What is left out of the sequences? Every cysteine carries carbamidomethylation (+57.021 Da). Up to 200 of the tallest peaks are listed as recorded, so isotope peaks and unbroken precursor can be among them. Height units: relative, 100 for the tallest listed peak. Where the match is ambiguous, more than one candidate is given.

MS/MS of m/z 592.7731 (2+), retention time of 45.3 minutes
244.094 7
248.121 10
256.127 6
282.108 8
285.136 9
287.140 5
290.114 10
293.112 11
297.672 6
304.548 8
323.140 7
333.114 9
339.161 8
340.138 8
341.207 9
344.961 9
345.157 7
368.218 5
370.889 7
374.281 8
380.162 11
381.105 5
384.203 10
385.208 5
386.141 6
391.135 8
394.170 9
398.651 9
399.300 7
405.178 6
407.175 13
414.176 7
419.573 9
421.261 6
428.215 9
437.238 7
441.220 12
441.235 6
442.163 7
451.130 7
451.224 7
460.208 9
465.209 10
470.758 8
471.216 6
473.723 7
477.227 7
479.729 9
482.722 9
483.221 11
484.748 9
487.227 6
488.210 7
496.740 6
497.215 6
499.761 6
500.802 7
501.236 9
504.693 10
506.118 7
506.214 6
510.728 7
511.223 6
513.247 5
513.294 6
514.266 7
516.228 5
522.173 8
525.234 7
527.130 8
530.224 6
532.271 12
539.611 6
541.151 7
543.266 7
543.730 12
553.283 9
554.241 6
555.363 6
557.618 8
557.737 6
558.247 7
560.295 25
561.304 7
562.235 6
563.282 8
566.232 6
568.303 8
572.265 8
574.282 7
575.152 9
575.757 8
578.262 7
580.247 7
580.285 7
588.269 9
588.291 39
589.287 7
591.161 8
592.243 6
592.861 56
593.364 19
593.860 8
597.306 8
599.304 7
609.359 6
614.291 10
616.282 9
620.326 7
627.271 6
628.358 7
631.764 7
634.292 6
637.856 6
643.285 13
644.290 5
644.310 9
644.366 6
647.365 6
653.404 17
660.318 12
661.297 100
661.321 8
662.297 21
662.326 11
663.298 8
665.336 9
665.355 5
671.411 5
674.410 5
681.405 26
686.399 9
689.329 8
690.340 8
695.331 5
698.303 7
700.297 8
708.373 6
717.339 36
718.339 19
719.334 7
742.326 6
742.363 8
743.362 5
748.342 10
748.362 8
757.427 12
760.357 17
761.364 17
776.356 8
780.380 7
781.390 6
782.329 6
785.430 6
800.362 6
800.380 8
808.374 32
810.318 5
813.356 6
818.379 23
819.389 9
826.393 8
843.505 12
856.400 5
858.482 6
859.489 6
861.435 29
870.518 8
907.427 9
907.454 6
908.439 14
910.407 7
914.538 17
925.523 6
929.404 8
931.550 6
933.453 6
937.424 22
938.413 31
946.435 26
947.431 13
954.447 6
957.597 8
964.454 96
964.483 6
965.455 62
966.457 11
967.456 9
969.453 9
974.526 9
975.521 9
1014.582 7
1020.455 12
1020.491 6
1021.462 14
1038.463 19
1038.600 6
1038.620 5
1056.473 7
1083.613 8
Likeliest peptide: GYGFVHFETQ
Reliability: 0.99
Monoisotopic mass: 1183.5298 Da
Explained intensity: 29%
Bond coverage: 7 of 9
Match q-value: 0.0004
Protein match: Polyadenylate-binding protein 1 (PABPC1, P11940)
Position in protein: 139-148
Protein's organism: Homo sapiens
Termini: one end was not made by the enzyme
Residues whose order the peaks leave open: G1-Y2, V5-H6
Fragment annotation: b6 661.30 | y8 964.45 | y8 iso1 965.46 | b7 808.37 | y8-H2O 946.44 | b8 937.42 | b6 iso1 662.30 | b9 1038.46 | y6 760.36 | b9-H2O iso1 1021.46 | y8-H2O iso1 947.43 | b4-H2O 407.18 | y5-H2O 643.29 | b9-H2O 1020.46 | internal-GFVH 441.22 | y8 iso2 966.46 | y2 248.12 | internal-FVH 384.20 | b8-H2O²⁺ 460.21 | y7 907.43 | y8 iso3 967.46 | y8²⁺ 482.72 | y6-H2O 742.36 | b6 iso2 663.30 | a7 780.38 | internal-HFE 414.18 | b9-H2O²⁺ 510.73 | y8-H2O²⁺ 473.72 | y4-H2O 506.21 | a7 iso1 781.39 | y5-H2O iso1 644.29 | internal-FVH iso1 385.21 | y6-H2O iso1 743.36

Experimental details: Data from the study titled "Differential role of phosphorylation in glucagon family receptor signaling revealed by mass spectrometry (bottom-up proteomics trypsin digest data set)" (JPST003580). Source species: Homo sapiens. Recorded for this sample: strain: FreeStyle 293-F; material: cells; treatment: glucagon (1-29); dose: 1 µM; time: 10 min. The peptides come from proteins digested with trypsin.